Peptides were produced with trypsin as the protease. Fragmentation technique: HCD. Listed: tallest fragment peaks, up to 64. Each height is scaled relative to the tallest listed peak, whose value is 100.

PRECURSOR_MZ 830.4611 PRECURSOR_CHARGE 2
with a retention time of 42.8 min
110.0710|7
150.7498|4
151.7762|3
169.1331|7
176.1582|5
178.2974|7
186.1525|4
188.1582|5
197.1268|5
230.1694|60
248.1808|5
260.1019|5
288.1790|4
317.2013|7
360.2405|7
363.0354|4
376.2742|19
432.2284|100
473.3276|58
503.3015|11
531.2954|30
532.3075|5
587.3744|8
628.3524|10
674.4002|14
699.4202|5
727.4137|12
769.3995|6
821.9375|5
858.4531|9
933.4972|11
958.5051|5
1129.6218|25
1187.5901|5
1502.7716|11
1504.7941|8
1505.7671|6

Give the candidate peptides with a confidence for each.
(+229.16)-SDVPVMQSNPK(+229.16) 0.99

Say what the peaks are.
376.2742: y1+ | 473.3276: y2+ | 587.3744: y3+ | 674.4002: y4+ | 933.4972: y6+ | 1129.6218: y8+ | 317.2013: b1+ | 432.2284: b2+ | 531.2954: b3+ | 628.3524: b4+ | 727.4137: b5+ | 858.4531: b6+ | 1187.5901: b9+ | 503.3015: a3+ | 699.4202: a5+ | 821.9375: precursor-NH3++ | 169.1331: int. VP-CO | 197.1268: int. VP | 230.1694: whole tag

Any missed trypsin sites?
Missed cleavages: none.

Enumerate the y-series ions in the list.
y1, y2, y3, y4, y6 and y8.

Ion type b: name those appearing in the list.
b1, b2, b3, b4, b5, b6 and b9.